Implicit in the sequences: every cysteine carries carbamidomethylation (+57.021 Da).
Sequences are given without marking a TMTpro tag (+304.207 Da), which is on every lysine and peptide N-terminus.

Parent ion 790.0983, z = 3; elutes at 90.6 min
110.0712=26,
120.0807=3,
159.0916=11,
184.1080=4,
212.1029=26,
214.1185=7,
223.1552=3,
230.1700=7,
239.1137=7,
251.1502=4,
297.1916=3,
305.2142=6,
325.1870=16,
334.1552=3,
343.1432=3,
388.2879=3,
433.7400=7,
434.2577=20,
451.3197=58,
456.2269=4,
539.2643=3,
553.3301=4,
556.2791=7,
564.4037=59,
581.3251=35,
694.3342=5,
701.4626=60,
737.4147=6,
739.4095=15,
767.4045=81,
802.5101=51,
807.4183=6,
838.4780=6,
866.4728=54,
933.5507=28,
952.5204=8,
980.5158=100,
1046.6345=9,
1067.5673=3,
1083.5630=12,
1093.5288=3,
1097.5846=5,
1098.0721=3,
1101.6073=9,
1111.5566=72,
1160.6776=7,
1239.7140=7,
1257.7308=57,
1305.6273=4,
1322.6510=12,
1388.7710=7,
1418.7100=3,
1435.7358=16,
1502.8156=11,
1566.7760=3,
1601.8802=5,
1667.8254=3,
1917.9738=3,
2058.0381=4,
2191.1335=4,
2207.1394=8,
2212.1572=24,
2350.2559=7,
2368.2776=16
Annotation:
- 451.3197: y1
- 564.4037: y2
- 701.4626: y3
- 802.5101: y4
- 933.5507: y5
- 1046.6345: y6
- 1160.6776: y7
- 1257.7308: y8
- 1388.7710: y9
- 1502.8156: y10
- 1601.8802: y11
- 434.2577: b1
- 581.3251: b2
- 767.4045: b3
- 866.4728: b4
- 980.5158: b5
- 1111.5566: b6
- 1322.6510: b8
- 1435.7358: b9
- 1566.7760: b10
- 1667.8254: b11
- 1917.9738: b13
- 1239.7140: y8-H2O
- 1305.6273: b8-NH3
- 1418.7100: b9-NH3
- 553.3301: a2
- 739.4095: a3
- 838.4780: a4
- 952.5204: a5
- 1083.5630: a6
- 2368.2776: precursor
- 184.1080: int PN-CO
- 212.1029: int PN
- 214.1185: int VN
- 223.1552: int HL-CO
- 239.1137: int TH
- 251.1502: int HL
- 325.1870: int PNL
- 334.1552: int FW
- 343.1432: int NMP
- 456.2269: int MPNL
- 694.3342: int PNLMTH
- 110.0712: imm H
- 120.0807: imm F
- 159.0916: imm W
- 305.2142: intact tag
First choice: EFWVNMPNLMTHLK (very high)
Chemical formula: C97[13C]14H172N22[15N]4O26S2; Share of listed intensity explained: 89%; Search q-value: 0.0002; Observed mass: 2367.273 Da; Order taken from the database: none

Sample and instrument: Organism(s): Rattus norvegicus. Conditions of this sample: material: hippocampus; time: young adult (8 weeks old at start); tmt mix: ethanol gavage and water gavage rats; fraction: 21. The protease used was trypsin. The mass spectrometer was Q Exactive HF.